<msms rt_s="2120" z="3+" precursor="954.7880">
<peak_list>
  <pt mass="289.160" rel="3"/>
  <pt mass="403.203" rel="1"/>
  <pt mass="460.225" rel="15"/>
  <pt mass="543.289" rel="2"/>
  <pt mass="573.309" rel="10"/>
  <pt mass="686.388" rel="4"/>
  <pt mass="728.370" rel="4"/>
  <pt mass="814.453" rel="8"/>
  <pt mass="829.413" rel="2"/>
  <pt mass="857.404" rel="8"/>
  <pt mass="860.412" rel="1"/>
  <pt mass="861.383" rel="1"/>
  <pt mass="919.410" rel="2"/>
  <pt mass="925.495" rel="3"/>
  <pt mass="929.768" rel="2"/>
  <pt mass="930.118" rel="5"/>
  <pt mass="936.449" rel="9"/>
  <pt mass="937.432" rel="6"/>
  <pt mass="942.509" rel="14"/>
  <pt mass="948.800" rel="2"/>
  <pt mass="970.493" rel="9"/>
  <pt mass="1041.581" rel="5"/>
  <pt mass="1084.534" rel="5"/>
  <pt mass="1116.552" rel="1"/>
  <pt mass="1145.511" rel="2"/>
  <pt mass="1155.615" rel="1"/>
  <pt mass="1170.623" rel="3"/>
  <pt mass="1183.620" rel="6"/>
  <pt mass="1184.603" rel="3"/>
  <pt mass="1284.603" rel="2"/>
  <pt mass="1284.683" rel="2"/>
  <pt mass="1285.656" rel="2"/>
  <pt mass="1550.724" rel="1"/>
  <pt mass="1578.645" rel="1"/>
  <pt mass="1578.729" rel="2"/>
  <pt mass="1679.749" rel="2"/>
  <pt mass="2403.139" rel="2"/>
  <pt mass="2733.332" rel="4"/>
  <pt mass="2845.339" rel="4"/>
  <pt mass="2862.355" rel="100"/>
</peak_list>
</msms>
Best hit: GRDTLGQEINVTC[Glutathione]EVQQLLGNNR
Assignment confidence: 0.90
Modified residues: glutathionylation on C13
Chemical formula: C114H192N38O44S2
Theoretical neutral mass: 2861.3396 Da
Precursor error: +0.9 ppm
Matched intensity: 80%
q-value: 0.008
From protein: ATP synthase subunit beta, chloroplastic (atpB, P19366)
Position in protein: 51-73
Protein's organism: Arabidopsis thaliana
Precursor neutral mass: 2861.342 Da
Order not fixed by the main ion series: G1-L5, G6-Q7, T12-C13, N22-R23
Peak identities: 289.160 y2+; 403.203 y3+; 460.225 y4+; 573.309 y5+; 686.388 y6+; 814.453 y7+; 942.509 y8+; 1041.581 y9+; 1170.623 y10+; 1679.749 y12+; 543.289 b5+; 728.370 b7+; 857.404 b8+; 970.493 b9+; 1084.534 b10+; 1183.620 b11+; 1145.511 b18++; 2403.139 b19+; 925.495 y8-NH3+; 829.413 a8+; 1155.615 a11+; 2862.355 precursor+

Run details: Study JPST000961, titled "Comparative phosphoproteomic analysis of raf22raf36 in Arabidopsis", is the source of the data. The sample was sourced from Arabidopsis thaliana. Digestion: trypsin. The measurements were made on TripleTOF 5600.